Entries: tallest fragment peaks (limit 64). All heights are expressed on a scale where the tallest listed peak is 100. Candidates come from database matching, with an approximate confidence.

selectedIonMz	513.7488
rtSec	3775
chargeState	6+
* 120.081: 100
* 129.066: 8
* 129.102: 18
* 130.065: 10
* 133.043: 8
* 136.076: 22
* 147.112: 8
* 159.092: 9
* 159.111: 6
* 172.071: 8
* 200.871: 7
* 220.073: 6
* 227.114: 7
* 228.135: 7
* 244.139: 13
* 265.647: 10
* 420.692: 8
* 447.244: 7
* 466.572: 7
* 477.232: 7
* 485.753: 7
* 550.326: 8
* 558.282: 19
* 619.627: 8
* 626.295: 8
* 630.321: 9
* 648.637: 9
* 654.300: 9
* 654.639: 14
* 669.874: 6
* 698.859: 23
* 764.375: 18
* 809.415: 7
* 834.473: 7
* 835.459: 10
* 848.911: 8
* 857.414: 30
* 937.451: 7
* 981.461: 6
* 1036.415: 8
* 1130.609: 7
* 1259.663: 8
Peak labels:
147.112  y1
1130.609  y9
1259.663  y10
630.321  y10^2
698.859  y11^2
764.375  y12^2
937.451  y15^2
654.300  y16^3
244.139  b2
558.282  b4
857.414  b7
485.753  b8^2
129.102  y1-18
848.911  y14-17^2
227.114  b2-17
420.692  b7-17^2
477.232  b8-17^2
172.071  int GN
228.135  int NI
120.081  imm F
133.043  imm C(cam)
159.092  imm W
654.639  y16^3 M+1
Top candidate: SRWQQGNIFSC[+57.0215]SVMHEALH[+15.9949]NRFTQK
Confidence in the match: 0.70
Runners-up: SRWQQGNIFSC[+57.0215]SVM[+15.9949]HEALHNRFTQK (0.20)
Taxon: Homo sapiens

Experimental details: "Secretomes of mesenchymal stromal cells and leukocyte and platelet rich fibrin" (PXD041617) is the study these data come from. Sample source (organism): Homo sapiens. Recorded for this sample: material: L-PRF conditioned medium; extract: conditioned medium, 3 kDa ultrafiltration. The peptides result from digestion with trypsin. Measured on LTQ Orbitrap Elite (HCD).